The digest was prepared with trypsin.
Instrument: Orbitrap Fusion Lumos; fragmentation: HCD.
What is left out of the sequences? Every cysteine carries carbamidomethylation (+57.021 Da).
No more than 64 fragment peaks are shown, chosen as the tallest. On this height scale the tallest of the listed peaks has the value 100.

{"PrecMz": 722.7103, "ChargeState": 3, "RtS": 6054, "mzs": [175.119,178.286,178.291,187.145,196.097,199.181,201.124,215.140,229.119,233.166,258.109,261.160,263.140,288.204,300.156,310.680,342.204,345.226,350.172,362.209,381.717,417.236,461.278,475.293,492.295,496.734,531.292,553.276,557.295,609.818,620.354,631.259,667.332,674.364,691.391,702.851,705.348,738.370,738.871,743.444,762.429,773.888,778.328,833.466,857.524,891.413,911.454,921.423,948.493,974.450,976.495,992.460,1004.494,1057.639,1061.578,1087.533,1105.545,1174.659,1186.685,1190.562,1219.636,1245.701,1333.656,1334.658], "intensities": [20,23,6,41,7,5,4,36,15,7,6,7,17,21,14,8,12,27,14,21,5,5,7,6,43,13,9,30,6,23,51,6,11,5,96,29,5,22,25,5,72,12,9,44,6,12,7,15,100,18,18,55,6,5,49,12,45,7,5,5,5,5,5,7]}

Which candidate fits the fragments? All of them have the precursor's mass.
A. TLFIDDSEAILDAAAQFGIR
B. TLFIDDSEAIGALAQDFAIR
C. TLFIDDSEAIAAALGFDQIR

A, TLFIDDSEAILDAAAQFGIR.

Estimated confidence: firm
Ion assignments: 175.119: y1 | 187.145: a2 | 201.124: int. ID-CO | 215.140: b2 | 229.119: int. ID | 233.166: int. LF-CO | 258.109: int. DAA | 261.160: int. LF | 288.204: y2 | 300.156: int. LDA | 310.680: y5++ | 342.204: int. ILD | 345.226: y3 | 362.209: b3 | 381.717: y7++ | 417.236: y8++ | 475.293: b4 | 492.295: y4 | 531.292: y10++ | 620.354: y5 | 674.364: y6-NH3 | 691.391: y6 | 705.348: b6 | 762.429: y7 | 833.466: y8 | 921.423: b8 | 948.493: y9 | 974.450: b9-H2O | 976.495: y18++ | 992.460: b9 | 1061.578: y10 | 1087.533: b10-H2O | 1105.545: b10 | 1174.659: y11 | 1245.701: y12 | 1333.656: b12 | 1334.658: b12 M+1